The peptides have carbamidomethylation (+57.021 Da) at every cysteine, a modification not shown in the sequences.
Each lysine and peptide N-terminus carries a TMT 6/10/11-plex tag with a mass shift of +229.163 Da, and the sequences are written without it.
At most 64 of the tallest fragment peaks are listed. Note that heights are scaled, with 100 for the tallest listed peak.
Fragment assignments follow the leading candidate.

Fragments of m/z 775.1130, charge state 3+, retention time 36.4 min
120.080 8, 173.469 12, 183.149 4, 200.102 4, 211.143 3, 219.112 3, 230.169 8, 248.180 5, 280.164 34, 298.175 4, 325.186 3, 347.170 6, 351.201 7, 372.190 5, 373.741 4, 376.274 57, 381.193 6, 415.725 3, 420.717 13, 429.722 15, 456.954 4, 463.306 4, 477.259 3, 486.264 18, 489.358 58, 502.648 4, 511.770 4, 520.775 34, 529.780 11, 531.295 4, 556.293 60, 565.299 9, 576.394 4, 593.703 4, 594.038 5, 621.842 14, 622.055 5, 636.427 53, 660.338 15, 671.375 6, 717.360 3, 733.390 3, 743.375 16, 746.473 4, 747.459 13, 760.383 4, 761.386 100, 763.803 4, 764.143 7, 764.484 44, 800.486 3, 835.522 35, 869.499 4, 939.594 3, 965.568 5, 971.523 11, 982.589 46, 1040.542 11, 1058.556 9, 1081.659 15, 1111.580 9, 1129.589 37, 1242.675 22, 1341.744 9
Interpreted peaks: 376.274: y1+ +K; 489.358: y2+ +I; 636.427: y3+ +F; 764.484: y4+ +Q; 835.522: y5+ +A; 982.589: y6+ +F; 1081.659: y7+ +V; 531.295: b3+ +TAE; 660.338: b4+ +Q[+0.9840]; 761.386: b5+ +T; 971.523: b7+ +PL; 1058.556: b8+ +S; 1129.589: b9+ +A; 1242.675: b10+ +L; 1341.744: b11+ +V; 746.473: y4-H2O+; 747.459: y4-NH3+; 965.568: y6-NH3+; 743.375: b5-H2O+; 1040.542: b8-H2O+; 1111.580: b9-H2O+; 733.390: a5+; 183.149: int(PL-CO); 200.102: int(AQ); 211.143: int(PL); 219.112: int(FA); 280.164: int(PLS-H2O); 298.175: int(PLS); 347.170: int(FAQ); 120.080: imm(F); 230.169: intact tag
Proposed sequence: TAEQ[+0.9840]TPLSALVFAQFIK (confidence 99%)
Mods: deamidation on Q4; Molecular formula: C103[13C]8H177N21[15N]2O30; Theoretical neutral mass: 2322.3241 Da; Backbone bonds with an ion: 13 of 16; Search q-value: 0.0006; From protein: aldehyde dehydrogenase (NAD(+)) (CTHT_0006570, G0RYG1); Organism: Chaetomium thermophilum; Residues whose order the peaks leave open: T1-E3, P6-L7

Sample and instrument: Biological source: Thermochaetoides thermophila. Sample conditions: strain: CGMCC 3.17990; material: mycelium; medium: CCM medium; time: 3 days growth; temperature: 30, 50 and 55 °C mixed in one TMT set; fraction: 16. Enzymatic digestion was performed using trypsin. Recorded with HCD fragmentation (instrument: Q Exactive Plus).